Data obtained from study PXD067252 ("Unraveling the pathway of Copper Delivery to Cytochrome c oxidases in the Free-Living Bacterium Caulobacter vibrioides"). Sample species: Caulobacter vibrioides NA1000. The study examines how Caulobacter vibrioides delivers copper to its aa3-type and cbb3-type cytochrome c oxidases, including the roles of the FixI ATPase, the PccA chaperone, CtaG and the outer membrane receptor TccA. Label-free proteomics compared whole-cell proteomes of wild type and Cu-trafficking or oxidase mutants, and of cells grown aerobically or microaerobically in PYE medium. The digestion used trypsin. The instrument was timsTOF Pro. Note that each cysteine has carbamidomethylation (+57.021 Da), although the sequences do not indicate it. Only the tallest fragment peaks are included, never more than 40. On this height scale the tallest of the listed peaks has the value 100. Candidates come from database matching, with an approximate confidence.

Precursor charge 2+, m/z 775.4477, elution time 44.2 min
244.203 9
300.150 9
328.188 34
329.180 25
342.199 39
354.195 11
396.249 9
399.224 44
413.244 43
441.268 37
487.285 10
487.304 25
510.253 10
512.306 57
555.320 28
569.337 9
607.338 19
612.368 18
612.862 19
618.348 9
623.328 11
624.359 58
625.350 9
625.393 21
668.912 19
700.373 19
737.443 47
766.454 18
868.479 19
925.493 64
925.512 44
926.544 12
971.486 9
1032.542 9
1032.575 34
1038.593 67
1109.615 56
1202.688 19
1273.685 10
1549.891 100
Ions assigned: y4+ at 487.30, y5+ at 624.36, y6+ at 737.44, y7+ at 868.48, y8+ at 925.51, y9+ at 1038.59, y10+ at 1109.62, y10++ at 555.32, b3+ at 328.19, b4+ at 441.27, b5+ at 512.31, b6+ at 625.39, b9+ at 926.54, y5-NH3+ at 607.34, precursor-H2O++ at 766.45, precursor+ at 1549.89, DILA internal at 413.24
Top candidate: VDILALGMLHAIQR (0.99)
PTMs: none; Formula: C69H120N20O18S; Error: -0.1 ppm; Share of listed intensity explained: 62%; Precursor neutral mass: 1548.881 Da; Residues the ladder does not order: V1-I3, A11-R14